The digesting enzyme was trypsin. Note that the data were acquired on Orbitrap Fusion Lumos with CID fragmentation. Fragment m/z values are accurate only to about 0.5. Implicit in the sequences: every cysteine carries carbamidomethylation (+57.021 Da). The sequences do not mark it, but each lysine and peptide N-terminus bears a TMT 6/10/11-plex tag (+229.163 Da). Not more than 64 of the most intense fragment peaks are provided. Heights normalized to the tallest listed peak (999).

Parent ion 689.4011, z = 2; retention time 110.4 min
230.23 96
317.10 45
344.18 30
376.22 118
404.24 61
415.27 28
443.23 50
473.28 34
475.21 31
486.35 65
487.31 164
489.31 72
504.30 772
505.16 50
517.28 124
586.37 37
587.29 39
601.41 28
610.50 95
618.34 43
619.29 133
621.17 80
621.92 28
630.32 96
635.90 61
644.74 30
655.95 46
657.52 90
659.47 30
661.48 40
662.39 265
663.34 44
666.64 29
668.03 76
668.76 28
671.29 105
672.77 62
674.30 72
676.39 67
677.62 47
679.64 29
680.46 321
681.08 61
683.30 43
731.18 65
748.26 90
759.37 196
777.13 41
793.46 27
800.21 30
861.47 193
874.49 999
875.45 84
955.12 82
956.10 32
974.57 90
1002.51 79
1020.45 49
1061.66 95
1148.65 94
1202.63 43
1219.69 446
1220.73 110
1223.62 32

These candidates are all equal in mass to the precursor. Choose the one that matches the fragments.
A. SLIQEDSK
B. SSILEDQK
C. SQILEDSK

SSILEDQK, listed as B. The b and y ions that match come to 7 for A, 15 for B and 6 for C.

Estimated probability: 0.99
Explained peaks:
317.10,b1
376.22,y1 or a2
404.24,b2
486.35,y2-H2O
487.31,y2-NH3
489.31,a3
504.30,y2
505.16,y2 isotope
517.28,b3
601.41,y3-H2O
619.29,y3
630.32,b4
680.46,precursor-H2O^2+
748.26,y4
759.37,b5
861.47,y5
874.49,b6
875.45,b6 isotope
974.57,y6
1002.51,b7
1061.66,y7